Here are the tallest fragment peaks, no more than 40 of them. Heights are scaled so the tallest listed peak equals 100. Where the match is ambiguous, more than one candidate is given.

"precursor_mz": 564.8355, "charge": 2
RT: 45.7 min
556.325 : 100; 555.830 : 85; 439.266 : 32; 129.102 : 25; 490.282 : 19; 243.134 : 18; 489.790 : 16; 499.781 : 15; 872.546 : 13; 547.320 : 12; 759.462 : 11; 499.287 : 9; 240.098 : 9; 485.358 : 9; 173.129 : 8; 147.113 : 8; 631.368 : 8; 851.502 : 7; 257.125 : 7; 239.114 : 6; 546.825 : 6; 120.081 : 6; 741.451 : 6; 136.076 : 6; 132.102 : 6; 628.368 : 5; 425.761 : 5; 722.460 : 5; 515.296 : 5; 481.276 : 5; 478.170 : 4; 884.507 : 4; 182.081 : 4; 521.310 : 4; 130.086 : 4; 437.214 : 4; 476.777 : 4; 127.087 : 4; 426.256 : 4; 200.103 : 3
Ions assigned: 132.102 [y1 +L], 631.368 [y5], 759.462 [y6 +K], 872.546 [y7 +L], 257.125 [b2 +QQ], 499.287 [b8²⁺], 243.134 [y2-H2O], 741.451 [y6-H2O], 239.114 [b2-H2O], 240.098 [b2-NH3], 481.276 [b4-NH3], 722.460 [b6-NH3], 851.502 [b7-NH3], 425.761 [b7-H2O²⁺], 426.256 [b7-NH3²⁺], 490.282 [b8-H2O²⁺], 555.830 [p-H2O²⁺], 556.325 [p-NH3²⁺]
ID: QQLKKLEEL (0.50) or QQIKKLEEL (0.50)
I/L variants: identical fragment masses.
Precursor neutral mass: 1127.656 Da

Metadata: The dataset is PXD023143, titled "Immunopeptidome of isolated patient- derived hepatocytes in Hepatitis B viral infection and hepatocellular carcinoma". Organism of origin: Homo sapiens. Sample conditions: extract: HLA-I bound peptides (immunoprecipitation). A protease was not used on the sample before the peptides were measured. MS2 spectra: HCD, acquired on Orbitrap Fusion Lumos.